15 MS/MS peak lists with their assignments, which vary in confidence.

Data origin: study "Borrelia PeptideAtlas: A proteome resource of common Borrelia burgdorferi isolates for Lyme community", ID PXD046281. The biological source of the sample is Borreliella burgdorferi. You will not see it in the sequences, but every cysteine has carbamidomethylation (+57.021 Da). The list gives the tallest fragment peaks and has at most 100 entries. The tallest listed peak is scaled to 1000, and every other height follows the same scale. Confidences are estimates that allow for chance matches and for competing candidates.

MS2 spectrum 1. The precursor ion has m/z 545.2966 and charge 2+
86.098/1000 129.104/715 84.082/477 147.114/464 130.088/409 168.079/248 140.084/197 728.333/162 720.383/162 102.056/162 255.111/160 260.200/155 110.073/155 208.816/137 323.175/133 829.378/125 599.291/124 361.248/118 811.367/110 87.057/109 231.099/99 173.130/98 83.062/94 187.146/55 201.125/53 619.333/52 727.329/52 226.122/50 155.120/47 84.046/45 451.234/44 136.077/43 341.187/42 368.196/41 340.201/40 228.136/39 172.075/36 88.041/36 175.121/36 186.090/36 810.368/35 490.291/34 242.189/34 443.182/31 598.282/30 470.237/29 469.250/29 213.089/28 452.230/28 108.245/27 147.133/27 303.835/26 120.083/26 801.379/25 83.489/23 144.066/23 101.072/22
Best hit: KLDY[Phospho]KTLK at M+1
Certainty: 0.99
Other possibilities: none
Mods: phosphorylation on Y4 | Residues the ladder does not order: K1-L2, D3-K5
Peak assignments: 147.114 is y(1), 260.200 is y(2), 361.248 is y(3), 242.189 is b(2), 129.104 is y(1)-18, 130.088 is y(1)-17, 84.082 is imm(K-17), 86.098 is imm(L/I), 88.041 is imm(D), 136.077 is imm(Y)

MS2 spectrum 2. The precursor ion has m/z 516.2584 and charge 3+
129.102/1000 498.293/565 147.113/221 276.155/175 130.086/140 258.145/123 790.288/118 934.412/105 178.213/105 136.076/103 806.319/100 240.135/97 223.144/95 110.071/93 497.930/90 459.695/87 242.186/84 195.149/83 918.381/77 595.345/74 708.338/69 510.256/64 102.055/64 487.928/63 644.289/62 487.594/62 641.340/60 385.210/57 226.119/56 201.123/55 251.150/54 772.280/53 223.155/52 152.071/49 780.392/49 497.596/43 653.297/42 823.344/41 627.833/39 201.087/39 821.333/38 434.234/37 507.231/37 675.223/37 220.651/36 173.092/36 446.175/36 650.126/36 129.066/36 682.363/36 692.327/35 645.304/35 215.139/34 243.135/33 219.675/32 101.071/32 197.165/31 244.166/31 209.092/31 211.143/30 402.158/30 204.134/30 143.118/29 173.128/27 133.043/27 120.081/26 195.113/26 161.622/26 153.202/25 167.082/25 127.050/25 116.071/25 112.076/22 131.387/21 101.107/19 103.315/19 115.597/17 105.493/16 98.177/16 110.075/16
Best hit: not identified

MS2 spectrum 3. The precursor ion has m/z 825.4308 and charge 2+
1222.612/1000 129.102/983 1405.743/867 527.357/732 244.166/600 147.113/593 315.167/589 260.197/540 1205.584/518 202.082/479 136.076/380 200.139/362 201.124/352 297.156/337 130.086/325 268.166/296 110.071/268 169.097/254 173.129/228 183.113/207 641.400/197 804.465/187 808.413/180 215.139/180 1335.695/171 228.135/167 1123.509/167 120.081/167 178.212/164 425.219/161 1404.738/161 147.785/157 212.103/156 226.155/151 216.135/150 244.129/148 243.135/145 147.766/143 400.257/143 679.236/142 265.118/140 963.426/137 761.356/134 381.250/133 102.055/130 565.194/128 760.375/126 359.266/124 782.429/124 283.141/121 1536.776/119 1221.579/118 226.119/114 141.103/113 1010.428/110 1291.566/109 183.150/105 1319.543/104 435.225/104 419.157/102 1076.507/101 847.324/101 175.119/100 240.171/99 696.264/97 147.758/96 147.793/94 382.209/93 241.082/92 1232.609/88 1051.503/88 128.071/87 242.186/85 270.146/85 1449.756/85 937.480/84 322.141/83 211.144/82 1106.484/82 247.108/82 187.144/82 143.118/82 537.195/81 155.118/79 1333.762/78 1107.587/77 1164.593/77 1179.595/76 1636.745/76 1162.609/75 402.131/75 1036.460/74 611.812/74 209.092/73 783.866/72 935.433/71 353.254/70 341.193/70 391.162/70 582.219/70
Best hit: no reliable match

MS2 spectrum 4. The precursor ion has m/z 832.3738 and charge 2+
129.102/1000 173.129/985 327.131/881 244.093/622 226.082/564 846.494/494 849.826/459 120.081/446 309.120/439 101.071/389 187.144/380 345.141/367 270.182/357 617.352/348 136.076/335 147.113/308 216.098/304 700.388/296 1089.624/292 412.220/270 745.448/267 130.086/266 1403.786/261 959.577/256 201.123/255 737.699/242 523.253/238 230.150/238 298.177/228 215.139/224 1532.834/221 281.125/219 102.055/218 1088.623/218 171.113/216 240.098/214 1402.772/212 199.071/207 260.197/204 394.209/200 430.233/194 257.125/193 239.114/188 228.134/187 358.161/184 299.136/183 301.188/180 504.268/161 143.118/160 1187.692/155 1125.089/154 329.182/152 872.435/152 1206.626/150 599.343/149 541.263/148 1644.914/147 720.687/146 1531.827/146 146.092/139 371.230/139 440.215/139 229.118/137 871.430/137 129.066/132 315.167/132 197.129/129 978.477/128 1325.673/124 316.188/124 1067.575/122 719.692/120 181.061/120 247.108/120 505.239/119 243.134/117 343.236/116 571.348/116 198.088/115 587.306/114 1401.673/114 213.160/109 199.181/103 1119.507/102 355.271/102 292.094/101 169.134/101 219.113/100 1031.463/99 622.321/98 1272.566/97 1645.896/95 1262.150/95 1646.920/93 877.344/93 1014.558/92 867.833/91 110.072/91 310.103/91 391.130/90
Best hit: no peptide assigned

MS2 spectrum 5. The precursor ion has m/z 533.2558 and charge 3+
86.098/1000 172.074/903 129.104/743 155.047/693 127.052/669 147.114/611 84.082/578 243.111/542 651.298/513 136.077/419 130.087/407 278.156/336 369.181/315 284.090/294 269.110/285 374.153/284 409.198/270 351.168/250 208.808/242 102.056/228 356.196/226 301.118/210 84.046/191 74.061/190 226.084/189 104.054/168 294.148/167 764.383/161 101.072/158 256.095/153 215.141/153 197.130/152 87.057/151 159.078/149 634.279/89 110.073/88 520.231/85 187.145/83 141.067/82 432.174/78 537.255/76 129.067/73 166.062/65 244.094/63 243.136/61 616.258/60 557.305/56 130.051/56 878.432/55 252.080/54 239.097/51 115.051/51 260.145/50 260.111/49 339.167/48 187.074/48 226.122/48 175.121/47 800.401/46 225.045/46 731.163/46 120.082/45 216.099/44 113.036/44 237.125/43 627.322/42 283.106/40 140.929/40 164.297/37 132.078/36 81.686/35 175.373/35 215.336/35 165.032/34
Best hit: unidentified

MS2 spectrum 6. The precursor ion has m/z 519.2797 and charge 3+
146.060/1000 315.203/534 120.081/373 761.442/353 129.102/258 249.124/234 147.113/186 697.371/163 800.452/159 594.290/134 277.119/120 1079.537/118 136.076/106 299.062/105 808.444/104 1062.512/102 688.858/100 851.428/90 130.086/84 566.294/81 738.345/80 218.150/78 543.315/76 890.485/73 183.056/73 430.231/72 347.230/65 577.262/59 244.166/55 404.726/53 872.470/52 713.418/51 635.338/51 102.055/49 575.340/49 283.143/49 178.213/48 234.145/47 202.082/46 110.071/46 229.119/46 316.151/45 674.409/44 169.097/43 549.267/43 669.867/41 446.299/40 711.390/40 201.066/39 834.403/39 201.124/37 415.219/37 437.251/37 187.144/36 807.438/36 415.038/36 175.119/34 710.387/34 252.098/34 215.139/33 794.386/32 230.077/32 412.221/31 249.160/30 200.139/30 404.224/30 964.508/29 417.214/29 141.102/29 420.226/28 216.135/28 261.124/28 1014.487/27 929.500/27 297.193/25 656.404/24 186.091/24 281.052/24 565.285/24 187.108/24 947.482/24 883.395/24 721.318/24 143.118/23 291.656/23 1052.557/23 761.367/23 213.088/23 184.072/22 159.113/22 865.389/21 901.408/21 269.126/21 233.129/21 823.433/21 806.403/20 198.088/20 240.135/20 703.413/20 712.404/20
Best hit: no reliable match

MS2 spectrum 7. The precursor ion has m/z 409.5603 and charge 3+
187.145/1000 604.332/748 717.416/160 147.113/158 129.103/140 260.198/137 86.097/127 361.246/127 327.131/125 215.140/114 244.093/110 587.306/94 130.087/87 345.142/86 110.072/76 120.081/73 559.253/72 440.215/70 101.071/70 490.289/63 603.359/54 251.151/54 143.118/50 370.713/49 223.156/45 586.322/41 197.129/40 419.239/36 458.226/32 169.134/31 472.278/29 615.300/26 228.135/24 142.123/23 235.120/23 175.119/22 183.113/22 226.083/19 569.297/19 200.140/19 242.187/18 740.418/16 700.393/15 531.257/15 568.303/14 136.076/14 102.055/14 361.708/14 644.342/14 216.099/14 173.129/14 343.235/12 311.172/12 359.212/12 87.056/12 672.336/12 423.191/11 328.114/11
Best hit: KS[Phospho]LKSIETLK
Certainty: 0.50
Other possibilities: KSLKS[Phospho]IETLK, probability 0.45
Positional isomers that this scan does not fully resolve.
Peak assignments under the best match: 147.113 is y(1), 260.198 is y(2), 361.246 is y(3), 490.289 is y(4), 129.103 is y(1)-18, 130.087 is y(1)-17, 242.187 is y(2)-18, 343.235 is y(3)-18, 472.278 is y(4)-18, 86.097 is imm(L/I), 102.055 is imm(E)

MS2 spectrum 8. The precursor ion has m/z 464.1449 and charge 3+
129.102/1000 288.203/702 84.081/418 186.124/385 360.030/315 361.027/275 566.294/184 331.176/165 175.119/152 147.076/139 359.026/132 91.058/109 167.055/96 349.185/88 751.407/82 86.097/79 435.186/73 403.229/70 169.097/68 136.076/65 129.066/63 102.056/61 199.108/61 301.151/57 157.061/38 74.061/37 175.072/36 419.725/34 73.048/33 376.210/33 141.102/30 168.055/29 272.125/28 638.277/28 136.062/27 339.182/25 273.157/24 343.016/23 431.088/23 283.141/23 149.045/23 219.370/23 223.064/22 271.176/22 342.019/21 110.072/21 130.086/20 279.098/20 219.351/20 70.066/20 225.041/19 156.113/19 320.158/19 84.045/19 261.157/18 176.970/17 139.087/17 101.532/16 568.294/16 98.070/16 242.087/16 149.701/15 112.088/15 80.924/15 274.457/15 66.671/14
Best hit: no confident match

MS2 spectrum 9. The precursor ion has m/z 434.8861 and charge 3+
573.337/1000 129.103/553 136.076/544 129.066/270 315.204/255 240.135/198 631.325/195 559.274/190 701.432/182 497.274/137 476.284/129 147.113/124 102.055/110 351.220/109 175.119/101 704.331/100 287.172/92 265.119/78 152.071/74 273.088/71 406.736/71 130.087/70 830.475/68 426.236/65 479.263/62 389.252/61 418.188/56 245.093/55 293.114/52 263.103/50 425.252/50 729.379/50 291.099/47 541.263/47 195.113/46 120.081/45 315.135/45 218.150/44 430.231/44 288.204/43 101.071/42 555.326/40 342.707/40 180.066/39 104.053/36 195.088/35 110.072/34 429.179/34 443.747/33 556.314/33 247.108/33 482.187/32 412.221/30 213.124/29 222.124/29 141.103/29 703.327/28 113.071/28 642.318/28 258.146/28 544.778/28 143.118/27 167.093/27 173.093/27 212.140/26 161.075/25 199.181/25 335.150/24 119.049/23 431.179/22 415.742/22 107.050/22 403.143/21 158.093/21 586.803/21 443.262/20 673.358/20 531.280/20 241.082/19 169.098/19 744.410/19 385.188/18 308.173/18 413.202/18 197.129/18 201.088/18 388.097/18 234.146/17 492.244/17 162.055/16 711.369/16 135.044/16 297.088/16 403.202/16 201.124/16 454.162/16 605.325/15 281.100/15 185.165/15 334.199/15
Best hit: unidentified

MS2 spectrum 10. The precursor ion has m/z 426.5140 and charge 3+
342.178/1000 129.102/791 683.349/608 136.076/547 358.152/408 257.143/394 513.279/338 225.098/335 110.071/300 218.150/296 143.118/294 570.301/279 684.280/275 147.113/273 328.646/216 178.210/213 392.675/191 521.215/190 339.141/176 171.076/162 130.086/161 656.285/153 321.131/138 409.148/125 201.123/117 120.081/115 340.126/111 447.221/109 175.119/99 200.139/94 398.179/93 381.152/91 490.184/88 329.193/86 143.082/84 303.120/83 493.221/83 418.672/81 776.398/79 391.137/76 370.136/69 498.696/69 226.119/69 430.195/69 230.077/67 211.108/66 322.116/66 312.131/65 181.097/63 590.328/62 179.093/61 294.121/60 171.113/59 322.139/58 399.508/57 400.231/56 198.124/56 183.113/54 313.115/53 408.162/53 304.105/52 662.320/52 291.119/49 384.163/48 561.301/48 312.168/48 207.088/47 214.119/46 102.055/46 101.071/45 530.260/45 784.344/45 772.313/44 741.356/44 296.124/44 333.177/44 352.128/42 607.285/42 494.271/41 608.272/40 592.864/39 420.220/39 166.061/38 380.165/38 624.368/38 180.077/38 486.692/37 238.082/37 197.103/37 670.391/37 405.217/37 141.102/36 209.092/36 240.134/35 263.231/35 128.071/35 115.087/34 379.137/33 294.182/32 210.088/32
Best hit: not identified

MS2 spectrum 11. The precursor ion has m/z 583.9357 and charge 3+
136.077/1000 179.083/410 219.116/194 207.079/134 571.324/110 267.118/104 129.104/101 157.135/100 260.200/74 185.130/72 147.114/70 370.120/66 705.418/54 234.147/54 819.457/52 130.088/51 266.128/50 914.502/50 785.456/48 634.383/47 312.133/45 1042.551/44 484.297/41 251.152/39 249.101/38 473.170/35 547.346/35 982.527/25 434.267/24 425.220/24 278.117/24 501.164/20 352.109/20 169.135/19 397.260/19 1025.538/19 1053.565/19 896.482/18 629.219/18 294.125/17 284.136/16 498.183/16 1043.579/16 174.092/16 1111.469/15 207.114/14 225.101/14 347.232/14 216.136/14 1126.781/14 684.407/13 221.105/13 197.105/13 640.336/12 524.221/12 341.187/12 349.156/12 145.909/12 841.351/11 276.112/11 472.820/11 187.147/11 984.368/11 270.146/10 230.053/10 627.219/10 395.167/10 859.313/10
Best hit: no reliable match

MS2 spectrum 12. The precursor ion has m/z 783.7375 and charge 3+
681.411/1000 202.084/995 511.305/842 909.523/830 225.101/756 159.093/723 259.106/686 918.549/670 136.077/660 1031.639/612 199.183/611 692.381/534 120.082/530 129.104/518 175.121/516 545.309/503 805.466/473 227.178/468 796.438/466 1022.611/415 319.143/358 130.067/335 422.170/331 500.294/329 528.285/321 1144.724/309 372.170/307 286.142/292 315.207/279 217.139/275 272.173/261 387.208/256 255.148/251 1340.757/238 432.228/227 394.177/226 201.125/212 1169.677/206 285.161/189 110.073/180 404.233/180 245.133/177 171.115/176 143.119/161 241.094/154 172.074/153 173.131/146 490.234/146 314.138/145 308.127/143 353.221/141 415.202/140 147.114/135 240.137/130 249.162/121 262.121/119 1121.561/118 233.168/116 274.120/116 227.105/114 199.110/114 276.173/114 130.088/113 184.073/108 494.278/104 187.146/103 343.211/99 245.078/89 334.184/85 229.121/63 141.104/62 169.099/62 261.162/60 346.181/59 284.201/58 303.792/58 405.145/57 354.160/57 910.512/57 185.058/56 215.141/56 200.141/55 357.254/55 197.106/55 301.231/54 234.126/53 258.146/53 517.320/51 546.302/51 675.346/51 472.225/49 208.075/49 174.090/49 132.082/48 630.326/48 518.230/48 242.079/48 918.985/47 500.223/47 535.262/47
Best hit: unidentified

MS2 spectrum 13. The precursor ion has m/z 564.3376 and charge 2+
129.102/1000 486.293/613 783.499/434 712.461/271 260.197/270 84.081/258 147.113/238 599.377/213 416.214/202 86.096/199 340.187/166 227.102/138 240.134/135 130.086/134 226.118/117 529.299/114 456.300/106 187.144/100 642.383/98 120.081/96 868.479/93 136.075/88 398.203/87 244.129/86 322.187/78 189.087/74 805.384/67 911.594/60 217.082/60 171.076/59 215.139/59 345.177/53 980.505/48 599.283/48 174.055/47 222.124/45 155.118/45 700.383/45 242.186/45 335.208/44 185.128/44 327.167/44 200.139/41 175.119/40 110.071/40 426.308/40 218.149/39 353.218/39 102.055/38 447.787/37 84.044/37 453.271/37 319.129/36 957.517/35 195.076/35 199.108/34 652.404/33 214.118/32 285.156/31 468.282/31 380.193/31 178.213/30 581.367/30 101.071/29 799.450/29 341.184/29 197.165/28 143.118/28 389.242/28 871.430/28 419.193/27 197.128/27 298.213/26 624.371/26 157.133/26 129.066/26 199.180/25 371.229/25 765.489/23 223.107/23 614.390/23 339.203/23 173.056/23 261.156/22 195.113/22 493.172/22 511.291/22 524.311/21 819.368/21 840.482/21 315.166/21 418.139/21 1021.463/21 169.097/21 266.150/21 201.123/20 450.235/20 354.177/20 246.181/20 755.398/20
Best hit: unassigned

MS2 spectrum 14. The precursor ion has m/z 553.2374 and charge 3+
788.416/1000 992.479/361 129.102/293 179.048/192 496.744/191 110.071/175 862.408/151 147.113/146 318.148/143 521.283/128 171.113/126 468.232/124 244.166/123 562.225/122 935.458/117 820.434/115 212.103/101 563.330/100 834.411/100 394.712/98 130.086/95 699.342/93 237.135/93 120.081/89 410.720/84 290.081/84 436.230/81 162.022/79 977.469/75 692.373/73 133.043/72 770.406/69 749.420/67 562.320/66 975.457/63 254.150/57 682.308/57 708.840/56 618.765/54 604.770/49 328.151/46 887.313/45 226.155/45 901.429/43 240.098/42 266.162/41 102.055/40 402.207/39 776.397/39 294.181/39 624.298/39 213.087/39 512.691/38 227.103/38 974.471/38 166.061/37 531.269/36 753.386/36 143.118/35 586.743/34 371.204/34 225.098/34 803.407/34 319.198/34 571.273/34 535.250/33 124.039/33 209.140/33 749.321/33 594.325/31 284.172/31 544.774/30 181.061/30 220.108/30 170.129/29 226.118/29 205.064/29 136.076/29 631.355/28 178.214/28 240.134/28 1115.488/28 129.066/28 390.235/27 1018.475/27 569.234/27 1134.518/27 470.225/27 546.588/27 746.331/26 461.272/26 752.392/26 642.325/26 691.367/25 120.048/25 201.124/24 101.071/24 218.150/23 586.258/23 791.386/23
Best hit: none found

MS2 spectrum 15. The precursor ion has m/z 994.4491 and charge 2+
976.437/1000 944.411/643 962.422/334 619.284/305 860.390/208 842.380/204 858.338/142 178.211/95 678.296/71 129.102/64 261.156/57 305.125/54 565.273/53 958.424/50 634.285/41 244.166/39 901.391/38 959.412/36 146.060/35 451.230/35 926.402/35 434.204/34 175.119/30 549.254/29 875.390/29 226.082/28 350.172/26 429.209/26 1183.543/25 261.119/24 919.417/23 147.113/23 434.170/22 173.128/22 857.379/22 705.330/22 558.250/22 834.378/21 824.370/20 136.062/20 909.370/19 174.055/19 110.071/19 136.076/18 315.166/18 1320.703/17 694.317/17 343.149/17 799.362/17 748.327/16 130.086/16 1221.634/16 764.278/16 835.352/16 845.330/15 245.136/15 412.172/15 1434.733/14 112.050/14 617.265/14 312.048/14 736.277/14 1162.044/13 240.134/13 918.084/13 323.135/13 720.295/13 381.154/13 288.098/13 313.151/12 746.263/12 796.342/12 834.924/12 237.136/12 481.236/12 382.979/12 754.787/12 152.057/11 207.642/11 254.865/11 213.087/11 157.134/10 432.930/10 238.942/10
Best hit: unknown